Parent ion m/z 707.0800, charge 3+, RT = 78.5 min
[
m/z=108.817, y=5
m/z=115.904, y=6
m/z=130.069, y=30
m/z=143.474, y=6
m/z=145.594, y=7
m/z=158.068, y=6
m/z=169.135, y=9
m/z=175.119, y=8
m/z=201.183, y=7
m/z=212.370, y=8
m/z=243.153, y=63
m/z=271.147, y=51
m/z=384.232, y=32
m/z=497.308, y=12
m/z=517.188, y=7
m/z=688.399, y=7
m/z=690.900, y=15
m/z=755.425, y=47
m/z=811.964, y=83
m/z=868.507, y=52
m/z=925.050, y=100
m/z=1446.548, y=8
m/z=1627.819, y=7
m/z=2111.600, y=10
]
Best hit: (+26.02)-LMLLLEVISGERLPKPER (outside chance)
Fragment annotation: 925.050: y16++, 811.964: y14++, 243.153: a2, 868.507: y15++, 271.147: b2, 755.425: y13++, 384.232: b3, 690.900: b12++, 175.119: y1

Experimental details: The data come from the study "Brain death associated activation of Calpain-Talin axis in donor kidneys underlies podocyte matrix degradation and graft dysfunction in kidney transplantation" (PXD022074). Material from Homo sapiens was analysed. Sample conditions: run type: fraction series; material: kidney cortex biopsy, pooled; fraction: gel slice 07. The peptides come from proteins digested with trypsin. Measured on Q Exactive HF.